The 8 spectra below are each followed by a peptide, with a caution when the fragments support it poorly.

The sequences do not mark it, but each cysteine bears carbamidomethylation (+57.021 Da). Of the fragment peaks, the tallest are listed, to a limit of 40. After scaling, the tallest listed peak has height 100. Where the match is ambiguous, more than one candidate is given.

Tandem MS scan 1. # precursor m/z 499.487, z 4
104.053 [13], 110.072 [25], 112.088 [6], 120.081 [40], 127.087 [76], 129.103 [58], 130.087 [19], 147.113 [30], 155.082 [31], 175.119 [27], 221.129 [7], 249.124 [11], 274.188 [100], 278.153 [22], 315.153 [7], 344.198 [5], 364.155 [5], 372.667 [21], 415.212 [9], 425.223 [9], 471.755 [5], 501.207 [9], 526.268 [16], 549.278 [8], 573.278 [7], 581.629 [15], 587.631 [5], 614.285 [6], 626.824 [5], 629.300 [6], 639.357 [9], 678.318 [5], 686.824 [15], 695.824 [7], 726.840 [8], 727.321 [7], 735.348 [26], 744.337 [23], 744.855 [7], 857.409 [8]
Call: GPPPAHRPS[+79.9663]RSQEEDVR 0.30; else GPPPAHRPSRS[+79.9663]QEEDVR 0.20; else VKREAAGEGEEEEDGYVK 0.10
Assigned peaks (first sequence):
ion	m/z
imm H	110.072
imm R-NH3	112.088
a2	127.087
b2	155.082
y1	175.119
y2	274.188
y5-H2O++	315.153
y15+++	614.285
y5-H2O	629.300

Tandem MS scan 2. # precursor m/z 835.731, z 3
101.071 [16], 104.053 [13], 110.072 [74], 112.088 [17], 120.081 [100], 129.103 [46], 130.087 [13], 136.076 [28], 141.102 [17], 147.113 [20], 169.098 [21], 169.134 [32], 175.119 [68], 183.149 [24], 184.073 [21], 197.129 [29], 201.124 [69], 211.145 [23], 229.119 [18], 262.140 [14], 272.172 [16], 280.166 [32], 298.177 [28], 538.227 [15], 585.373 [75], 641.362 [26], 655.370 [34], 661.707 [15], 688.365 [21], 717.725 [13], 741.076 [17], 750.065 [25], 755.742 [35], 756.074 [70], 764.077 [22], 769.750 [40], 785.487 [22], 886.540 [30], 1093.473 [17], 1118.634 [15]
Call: FGT[+79.9663]PFSEMDVPVTMTSIPIISR 0.70; else FGTPFS[+79.9663]EMDVPVTMTSIPIISR 0.20
The fragments leave the site open.
Assigned peaks (first sequence):
ion	m/z
imm M	104.053
imm R-NH3	112.088
imm F	120.081
y1	175.119
int(PVT-H2O)	280.166
int(PVT)	298.177
y5	585.373
y7	785.487
y8	886.540
b10-H3PO4	1093.473
y10	1118.634

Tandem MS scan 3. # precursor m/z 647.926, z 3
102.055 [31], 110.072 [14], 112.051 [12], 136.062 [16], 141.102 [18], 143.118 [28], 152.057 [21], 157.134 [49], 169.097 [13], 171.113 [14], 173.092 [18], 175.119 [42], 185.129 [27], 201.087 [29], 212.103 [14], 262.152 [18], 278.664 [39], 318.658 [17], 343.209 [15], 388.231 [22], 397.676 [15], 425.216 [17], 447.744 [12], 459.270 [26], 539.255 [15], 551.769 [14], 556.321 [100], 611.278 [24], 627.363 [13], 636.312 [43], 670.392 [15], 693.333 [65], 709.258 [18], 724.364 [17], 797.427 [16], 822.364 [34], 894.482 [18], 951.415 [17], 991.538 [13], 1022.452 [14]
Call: SDS[+79.9663]KAS[+79.9663]AIAEEGPNYSR 0.40; else S[+79.9663]DSKAS[+79.9663]AIAEEGPNYSR 0.35; else S[+79.9663]DS[+79.9663]KASAIAEEGPNYSR 0.25
The fragments leave the site open.
Assigned peaks (first sequence):
ion	m/z
imm E	102.055
y1	175.119
y2	262.152
y5++	318.658
y3	425.216
y4	539.255
y5	636.312
y6	693.333
b7-H3PO4	709.258
y7	822.364
y8	951.415
y9	1022.452

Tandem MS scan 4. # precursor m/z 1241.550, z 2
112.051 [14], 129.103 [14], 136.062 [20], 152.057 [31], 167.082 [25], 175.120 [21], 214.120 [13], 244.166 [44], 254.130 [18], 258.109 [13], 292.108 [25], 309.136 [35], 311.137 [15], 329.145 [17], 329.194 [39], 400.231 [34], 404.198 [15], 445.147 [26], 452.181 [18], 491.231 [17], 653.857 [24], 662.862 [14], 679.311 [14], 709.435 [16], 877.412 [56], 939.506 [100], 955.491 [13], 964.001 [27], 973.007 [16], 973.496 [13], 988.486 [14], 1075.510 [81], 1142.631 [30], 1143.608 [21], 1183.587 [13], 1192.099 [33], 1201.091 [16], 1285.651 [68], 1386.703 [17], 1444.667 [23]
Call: QEAPS[+79.9663]PTSSMTPLPTPTSTSCPK 0.35; else QEAPSPTSS[+79.9663]MTPLPTPTSTSCPK 0.20; else QEAPSPTS[+79.9663]SMTPLPTPTSTSCPK 0.20; else QEAPSPT[+79.9663]SSMTPLPTPTSTSCPK 0.10
The fragments leave the site open.
Assigned peaks (first sequence):
ion	m/z
y1-H2O	129.103
y2	244.166
b2	258.109
b3-H2O	311.137
b3	329.145
y3	404.198
y4	491.231
y6	679.311
y8	877.412
y10	1075.510
y12	1285.651
y13	1386.703

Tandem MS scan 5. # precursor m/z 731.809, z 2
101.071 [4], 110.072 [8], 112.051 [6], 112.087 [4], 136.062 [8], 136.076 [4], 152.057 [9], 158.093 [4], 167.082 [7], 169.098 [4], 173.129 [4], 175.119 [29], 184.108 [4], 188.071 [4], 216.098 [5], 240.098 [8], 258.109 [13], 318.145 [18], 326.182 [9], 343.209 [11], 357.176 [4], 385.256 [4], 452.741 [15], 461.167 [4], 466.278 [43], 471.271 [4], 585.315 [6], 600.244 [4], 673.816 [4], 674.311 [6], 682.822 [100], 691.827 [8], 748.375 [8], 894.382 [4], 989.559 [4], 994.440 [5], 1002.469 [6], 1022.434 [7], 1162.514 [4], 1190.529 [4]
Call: [+42.0106]-AS[+79.9663]YDRYNQPAR 0.99
Modified residues: acetylation on the N-terminus and phosphorylation on S2
Formula: C59H88N19O23P
Theoretical neutral mass: 1461.6038 Da
Bonds covered: 6 of 10
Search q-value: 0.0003
Assigned peaks:
ion	m/z
imm Q	101.071
imm R-NH3	112.087
imm Y	136.076
y1-NH3	158.093
int(PA)	169.098
y1	175.119
y3-NH3	326.182
y3	343.209
y7++	452.741
b4-H3PO4	461.167
y4	471.271
y5	585.315
precursor-H3PO4++	682.822
y6	748.375
b7-H3PO4	894.382
y8-NH3	1002.469
b8-H3PO4	1022.434
b10-H3PO4	1190.529

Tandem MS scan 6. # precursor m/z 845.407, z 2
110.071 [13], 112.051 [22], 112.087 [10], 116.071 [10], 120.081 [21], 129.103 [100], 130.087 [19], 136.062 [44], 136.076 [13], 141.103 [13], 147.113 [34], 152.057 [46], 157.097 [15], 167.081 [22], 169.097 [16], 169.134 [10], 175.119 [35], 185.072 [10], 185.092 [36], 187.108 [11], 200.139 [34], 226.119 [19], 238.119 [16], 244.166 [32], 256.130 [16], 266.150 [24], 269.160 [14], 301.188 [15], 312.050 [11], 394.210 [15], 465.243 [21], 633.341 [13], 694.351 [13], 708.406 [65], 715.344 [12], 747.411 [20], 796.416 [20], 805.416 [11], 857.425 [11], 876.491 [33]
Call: AKS[+79.9663]VSEMPAPPAQAPK selected as M+1 0.85
Modified residues: phosphorylation on S3
Formula: C70H118N19O25PS
Theoretical neutral mass: 1687.8005 Da
Bonds covered: 5 of 15
Assigned peaks:
ion	m/z
y1-H2O	129.103
y1-NH3	130.087
y1	147.113
b2	200.139
y2	244.166
int(PAP)	266.150
b3-H3PO4	269.160
int(PPAQ)	394.210
int(PPAQA)	465.243
y7	708.406
b7-H3PO4	715.344
y9	876.491

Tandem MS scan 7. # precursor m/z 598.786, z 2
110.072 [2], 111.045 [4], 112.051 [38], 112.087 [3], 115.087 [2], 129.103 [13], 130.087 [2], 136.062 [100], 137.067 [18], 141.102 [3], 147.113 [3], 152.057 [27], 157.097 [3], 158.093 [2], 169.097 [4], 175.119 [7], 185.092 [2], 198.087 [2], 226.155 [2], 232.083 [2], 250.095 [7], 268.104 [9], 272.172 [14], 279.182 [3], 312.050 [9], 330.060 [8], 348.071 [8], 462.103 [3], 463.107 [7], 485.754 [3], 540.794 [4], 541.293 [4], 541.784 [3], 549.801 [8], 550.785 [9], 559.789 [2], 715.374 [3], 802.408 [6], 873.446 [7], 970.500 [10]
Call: KPASSSTVS[+79.9663]PR 0.65; else KPASS[+79.9663]STVSPR 0.10; else KPASSS[+79.9663]TVSPR 0.10; else KPASSST[+79.9663]VSPR 0.10
The fragments leave the site open.
Assigned peaks (first sequence):
ion	m/z
imm R-NH3	112.087
y1-NH3	158.093
y1	175.119
b2	226.155
y2	272.172
b3-H2O	279.182
y10-H3PO4++	485.754
precursor-H3PO4++	549.801
y7-H3PO4	715.374
y8-H3PO4	802.408
y9-H3PO4	873.446
y10-H3PO4	970.500

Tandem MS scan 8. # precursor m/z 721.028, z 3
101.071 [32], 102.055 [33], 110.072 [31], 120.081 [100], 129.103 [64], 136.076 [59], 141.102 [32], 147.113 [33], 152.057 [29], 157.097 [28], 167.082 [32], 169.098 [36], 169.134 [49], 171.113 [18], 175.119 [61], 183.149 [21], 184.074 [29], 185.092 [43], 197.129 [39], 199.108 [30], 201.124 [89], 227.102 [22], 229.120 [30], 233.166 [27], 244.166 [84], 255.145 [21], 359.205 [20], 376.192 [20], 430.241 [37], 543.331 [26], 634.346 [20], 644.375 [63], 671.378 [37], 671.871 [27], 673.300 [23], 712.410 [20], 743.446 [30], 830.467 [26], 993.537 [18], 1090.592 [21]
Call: SPLHS[+79.9663]PLTASPSYVTLASPR 0.45; else SPLHSPLTAS[+79.9663]PSYVTLASPR 0.20; else S[+79.9663]PLHSPLTASPSYVTLASPR 0.15; else SPLHSPLT[+79.9663]ASPSYVTLASPR 0.05
The fragments leave the site open.
Assigned peaks (first sequence):
ion	m/z
imm H	110.072
imm Y	136.076
a2	157.097
b2-H2O	167.082
y1	175.119
b2	185.092
y2-NH3	255.145
y3	359.205
y4	430.241
y5	543.331
y6	644.375
y7	743.446
y9	993.537
y10	1090.592

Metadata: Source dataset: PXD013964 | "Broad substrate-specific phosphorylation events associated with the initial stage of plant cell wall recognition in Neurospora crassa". Biological source: Neurospora crassa. The protease used was trypsin. Spectra were acquired on Q Exactive.